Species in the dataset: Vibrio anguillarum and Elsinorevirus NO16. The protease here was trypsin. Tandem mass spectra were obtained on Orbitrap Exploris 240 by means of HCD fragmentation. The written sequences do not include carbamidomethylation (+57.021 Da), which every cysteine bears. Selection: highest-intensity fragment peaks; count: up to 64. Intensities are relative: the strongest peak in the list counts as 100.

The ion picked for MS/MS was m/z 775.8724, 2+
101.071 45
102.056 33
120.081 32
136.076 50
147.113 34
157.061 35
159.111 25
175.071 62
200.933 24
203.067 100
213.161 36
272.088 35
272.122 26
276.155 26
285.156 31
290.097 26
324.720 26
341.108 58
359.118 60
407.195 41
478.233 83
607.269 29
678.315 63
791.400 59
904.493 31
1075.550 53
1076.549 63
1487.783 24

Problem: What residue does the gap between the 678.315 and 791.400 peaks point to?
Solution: Observed difference: 113.085. Matching residue: leucine or isoleucine (L/I). Residue mass: 113.084.

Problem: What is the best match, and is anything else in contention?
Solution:
#1 SDSSVGNIIAEAMEK | high, 99%

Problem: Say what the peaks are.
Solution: 203.067 [b2]; 478.233 [y4]; 1076.549 [y10 isotope]; 678.315 [y6]; 175.071 [a2]; 359.118 [b4-H2O]; 791.400 [y7]; 1075.550 [y10]; 407.195 [y3]; 272.088 [b3-H2O]; 147.113 [y1]; 102.056 [E immonium]; 285.156 [GNI internal]; 904.493 [y8]; 607.269 [y5]; 272.122 [AEA internal]; 290.097 [b3]; 276.155 [y2]

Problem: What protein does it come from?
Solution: Chaperonin GroEL (groL, A0ABD4KMS5, Vibrio anguillarum), residues 154 to 168; it is shared, with other genes numbering 3.

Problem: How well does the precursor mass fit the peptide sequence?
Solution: The calculated value is m/z 775.8720, and the resulting error is +0.6 ppm.

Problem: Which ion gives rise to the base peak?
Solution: The ion b2 gives the peak at m/z 203.067; it corresponds to the first 2 residues (SD), charge 1+.

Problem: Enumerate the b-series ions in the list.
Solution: b2 and b3.